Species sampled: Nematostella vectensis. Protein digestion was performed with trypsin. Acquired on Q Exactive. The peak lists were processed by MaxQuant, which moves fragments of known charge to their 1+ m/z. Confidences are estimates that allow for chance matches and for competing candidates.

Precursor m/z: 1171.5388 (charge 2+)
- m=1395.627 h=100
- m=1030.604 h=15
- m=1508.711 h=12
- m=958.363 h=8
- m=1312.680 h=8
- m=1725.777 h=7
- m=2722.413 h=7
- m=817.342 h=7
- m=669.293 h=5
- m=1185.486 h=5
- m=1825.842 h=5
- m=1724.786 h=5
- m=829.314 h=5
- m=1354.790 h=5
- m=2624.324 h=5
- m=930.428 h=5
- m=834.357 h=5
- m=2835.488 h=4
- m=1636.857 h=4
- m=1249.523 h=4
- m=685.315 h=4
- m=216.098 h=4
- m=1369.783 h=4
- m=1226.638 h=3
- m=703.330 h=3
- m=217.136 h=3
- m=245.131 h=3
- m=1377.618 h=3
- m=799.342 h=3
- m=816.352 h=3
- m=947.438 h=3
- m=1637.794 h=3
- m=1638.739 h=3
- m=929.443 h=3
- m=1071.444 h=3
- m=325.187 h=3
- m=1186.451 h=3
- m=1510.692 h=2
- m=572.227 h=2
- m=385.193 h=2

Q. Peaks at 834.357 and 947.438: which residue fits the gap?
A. Between the peaks lies a gap of 113.081, matching leucine or isoleucine (L/I), for which the residue mass is 113.084.

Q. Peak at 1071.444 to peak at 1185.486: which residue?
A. They sit 114.042 apart, and that matches asparagine (N) (residue mass 114.043).

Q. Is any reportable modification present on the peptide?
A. Yes, modified as follows: carbamidomethylation on C15.

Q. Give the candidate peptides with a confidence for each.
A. LMSANTSEIPINIEC[Carbamidomethyl]FMEDK (0.99)

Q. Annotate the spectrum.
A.
mz,ion
669.293,y5
829.314,y6
958.363,y7
1071.444,y8
1185.486,y9
1395.627,y11
1508.711,y12
1724.786,y14
1825.842,y15
245.131,b2
834.357,b8
947.438,b9
1377.618,y11-H2O
385.193,b4-H2O
816.352,b8-H2O
817.342,b8-NH3
929.443,b9-H2O
930.428,b9-NH3
217.136,a2
216.098,int(NT)
325.187,int(PIN)
1725.777,y14 M+1

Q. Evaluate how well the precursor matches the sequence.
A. Against the calculated m/z of 1171.5393, the error is -0.4 ppm.

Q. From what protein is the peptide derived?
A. Uncharacterized protein (NEMVEDRAFT_v1g233881, A7RFJ9), residues 274 to 293.

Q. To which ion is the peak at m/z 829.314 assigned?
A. m/z 829.314 = y6; the last 6 residues (CFMEDK), charge 1+.

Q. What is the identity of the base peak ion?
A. The ion observed at m/z 1395.627 is y11. It represents the last 11 residues (PINIECFMEDK), charge 1+.